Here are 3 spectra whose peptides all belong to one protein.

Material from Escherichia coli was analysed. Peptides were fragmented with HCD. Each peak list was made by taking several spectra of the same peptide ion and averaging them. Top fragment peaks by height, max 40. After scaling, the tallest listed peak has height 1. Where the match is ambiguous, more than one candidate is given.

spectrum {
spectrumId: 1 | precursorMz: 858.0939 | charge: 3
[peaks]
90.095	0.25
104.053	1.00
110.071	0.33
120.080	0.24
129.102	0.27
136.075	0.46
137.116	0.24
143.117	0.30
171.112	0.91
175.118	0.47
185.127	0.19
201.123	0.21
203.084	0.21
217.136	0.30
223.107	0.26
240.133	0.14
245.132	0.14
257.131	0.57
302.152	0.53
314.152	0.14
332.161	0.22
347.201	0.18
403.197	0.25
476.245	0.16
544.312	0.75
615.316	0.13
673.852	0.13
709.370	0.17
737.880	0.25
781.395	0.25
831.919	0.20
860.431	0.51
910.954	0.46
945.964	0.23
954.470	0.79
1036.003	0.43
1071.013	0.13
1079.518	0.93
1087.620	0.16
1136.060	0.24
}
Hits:
1. VAMLSYSTGTSGAGSDVEKVREATR: 0.99
What each peak is: y1 (175.12), y3 (347.20), y4 (476.25), y9 (1087.62), y9 2+ (544.31), y12 2+ (673.85), y13 2+ (709.37), y14 2+ (737.88), y15 2+ (781.40), y16 2+ (831.92), y17 2+ (860.43), y18 2+ (910.95), y19 2+ (954.47), y20 2+ (1036.00), y21 2+ (1079.52), y22 2+ (1136.06), b2 (171.11), b3 (302.15), y5-NH3 (615.32), y19-NH3 2+ (945.96), y21-NH3 2+ (1071.01), a2 (143.12), int(LS) (201.12), int(AM) (203.08), int(ML-CO) (217.14), int(ML) (245.13), int(MLS-H2O) (314.15), int(MLS) (332.16), int(AMLS) (403.20), imm M (104.05), imm Y (136.08)

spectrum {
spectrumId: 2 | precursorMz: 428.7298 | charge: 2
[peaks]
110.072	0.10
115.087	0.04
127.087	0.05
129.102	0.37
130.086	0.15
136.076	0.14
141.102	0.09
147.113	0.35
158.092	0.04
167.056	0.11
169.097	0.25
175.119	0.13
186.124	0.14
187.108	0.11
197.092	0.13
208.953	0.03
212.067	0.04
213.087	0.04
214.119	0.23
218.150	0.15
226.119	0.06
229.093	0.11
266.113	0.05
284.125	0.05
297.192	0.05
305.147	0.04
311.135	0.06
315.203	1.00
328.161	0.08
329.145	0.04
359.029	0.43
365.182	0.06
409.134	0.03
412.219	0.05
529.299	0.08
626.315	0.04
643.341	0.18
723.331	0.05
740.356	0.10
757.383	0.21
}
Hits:
1. VNNVDPAK: 0.99
What each peak is: y1 (147.11), y2 (218.15), y3 (315.20), y5 (529.30), y6 (643.34), y7 (757.38), b2 (214.12), b3 (328.16), y1-H2O (129.10), y1-NH3 (130.09), y3-H2O (297.19), y4-H2O (412.22), y6-NH3 (626.32), y7-NH3 (740.36), b2-NH3 (197.09), b3-NH3 (311.14), a2 (186.12), int(PA-CO) (141.10), int(PA) (169.10), int(DP) (213.09), int(NN) (229.09), int(DPA) (284.13), int(NVD) (329.15)

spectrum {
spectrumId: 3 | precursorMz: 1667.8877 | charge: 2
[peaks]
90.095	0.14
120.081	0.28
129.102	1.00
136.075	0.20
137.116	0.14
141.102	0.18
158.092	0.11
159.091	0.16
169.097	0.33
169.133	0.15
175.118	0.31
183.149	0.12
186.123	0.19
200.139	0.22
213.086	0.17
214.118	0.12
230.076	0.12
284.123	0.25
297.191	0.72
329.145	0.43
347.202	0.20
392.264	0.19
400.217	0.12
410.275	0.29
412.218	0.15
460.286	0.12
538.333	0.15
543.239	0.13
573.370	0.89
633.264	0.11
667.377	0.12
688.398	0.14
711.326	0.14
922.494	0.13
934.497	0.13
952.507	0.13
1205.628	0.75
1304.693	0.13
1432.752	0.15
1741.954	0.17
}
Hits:
1. VNN[+0.9840]VDPAKLQESSPLPVLGAVPWSFDLIATR: 0.90
2. VN[+0.9840]NVDPAKLQESSPLPVLGAVPWSFDLIATR: 0.05
Positional isomers that this scan does not fully resolve.
What each peak is under the best match: y1 (175.12), y3 (347.20), y4 (460.29), y5 (573.37), y6 (688.40), y8 (922.49), y10 (1205.63), y11 (1304.69), y13 (1432.75), y16 (1741.95), b2 (214.12), b3 (329.15), b5 (543.24), b7 (711.33), b9 (952.51), y1-NH3 (158.09), b9-H2O (934.50), a2 (186.12), int(PA-CO) (141.10), int(PA) (169.10), int(AK) (200.14), int(DP) (213.09), int(NN[+0.9840]) (230.08), int(DPA) (284.12), int(PAK) (297.19), int(PAKL) (410.28), int(DPAK) (412.22), int(PAKLQ) (538.33), int(PWSFD) (633.26), int(PAKLQE) (667.38), imm F (120.08), imm W (159.09)

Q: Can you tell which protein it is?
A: Phosphate acetyltransferase (pta, P0A9M8).

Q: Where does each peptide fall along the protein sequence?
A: VNNVDPAK (201-208), VNNVDPAKLQESSPLPVLGAVPWSFDLIATR (201-231), VAMLSYSTGTSGAGSDVEKVREATR (586-610).

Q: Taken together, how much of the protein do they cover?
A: Out of 714 residues, 56; that is 8%.